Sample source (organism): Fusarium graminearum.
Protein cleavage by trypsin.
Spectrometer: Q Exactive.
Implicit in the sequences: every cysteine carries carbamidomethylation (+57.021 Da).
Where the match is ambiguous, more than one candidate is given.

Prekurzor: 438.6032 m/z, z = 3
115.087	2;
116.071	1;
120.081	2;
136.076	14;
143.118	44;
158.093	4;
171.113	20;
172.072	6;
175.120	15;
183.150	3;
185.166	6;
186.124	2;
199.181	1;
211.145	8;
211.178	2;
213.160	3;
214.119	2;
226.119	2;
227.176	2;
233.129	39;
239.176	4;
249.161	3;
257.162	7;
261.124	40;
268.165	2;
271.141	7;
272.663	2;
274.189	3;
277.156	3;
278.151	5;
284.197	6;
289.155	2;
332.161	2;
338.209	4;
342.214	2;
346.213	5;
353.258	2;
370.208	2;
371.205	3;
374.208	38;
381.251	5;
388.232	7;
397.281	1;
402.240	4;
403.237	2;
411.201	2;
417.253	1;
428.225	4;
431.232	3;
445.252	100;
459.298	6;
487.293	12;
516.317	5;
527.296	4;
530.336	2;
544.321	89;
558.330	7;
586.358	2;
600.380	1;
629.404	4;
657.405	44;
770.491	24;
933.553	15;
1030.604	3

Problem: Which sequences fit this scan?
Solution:
1) AVLPYLLVGNVR (confidence 0.99)

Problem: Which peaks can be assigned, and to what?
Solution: Imm-Y 136.076, a(2) 143.118, y(1)-NH3 158.093, b(2) 171.113, internal GN 172.072, y(1) 175.120, internal LP-CO 183.150, internal VL-CO 185.166, internal NV-CO 186.124, internal LL-CO 199.181, internal LP 211.145, internal VL 213.160, internal NV 214.119, internal LL 227.176, internal PY-CO 233.129, internal YL-CO 249.161, y(2)-NH3 257.162, internal PY 261.124, internal VGN 271.141, y(5)^2+ 272.663, y(2) 274.189, internal YL 277.156, b(3) 284.197, a(4) 353.258, internal VGNV 370.208, y(3)-NH3 371.205, internal LPY 374.208, b(4) 381.251, y(3) 388.232, y(4)-NH3 428.225, y(4) 445.252, internal LPYL 487.293, a(5) 516.317, y(5)-NH3 527.296, b(5) 544.321, internal PYLLV 586.358, a(6) 629.404, b(6) 657.405, b(7) 770.491, y(8) 933.553, y(9) 1030.604